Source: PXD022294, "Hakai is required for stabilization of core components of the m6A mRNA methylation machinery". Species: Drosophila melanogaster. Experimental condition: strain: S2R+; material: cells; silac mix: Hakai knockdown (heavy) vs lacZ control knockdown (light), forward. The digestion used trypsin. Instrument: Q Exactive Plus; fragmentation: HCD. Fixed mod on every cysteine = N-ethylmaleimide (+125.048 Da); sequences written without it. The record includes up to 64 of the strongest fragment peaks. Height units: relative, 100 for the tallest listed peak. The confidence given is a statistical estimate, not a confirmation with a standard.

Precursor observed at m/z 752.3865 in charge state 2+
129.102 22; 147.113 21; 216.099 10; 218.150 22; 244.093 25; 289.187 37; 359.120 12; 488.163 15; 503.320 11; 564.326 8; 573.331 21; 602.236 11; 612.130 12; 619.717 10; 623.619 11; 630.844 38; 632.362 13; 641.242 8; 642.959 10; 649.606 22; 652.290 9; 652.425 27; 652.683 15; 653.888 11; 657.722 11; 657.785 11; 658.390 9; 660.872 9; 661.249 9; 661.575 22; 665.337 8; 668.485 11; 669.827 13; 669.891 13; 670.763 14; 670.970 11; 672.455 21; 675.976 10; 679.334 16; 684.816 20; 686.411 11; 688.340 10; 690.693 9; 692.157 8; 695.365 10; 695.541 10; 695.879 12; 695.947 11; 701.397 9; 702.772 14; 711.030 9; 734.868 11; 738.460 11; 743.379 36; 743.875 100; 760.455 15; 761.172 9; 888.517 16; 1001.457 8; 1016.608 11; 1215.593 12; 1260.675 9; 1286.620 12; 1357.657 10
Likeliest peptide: NEDEKQKETIAAK (0.99)
Mods: none; Calculated monoisotopic mass: 1502.7577 Da; Mass error: +0.5 ppm; Bond coverage: 11 of 12; Protein: Heat shock 70 kDa protein cognate 4 (Hsc70-4, P11147); Order not shown by the fragments: T9-I10
Identified fragments:
y1-H2O 129.102
y1 147.113
a2 216.099
y2 218.150
b2 244.093
y3 289.187
b3 359.120
b4 488.163
y5 503.320
y10-H2O(2+) 564.326
y10(2+) 573.331
y11(2+) 630.844
y6 632.362
b12(2+) 679.334
y12(2+) 695.365
parent-H2O(2+) 743.379
parent-NH3(2+) 743.875
y7 760.455
y8 888.517
b8 1001.457
y9 1016.608
b10 1215.593
y11 1260.675
b11 1286.620
b12 1357.657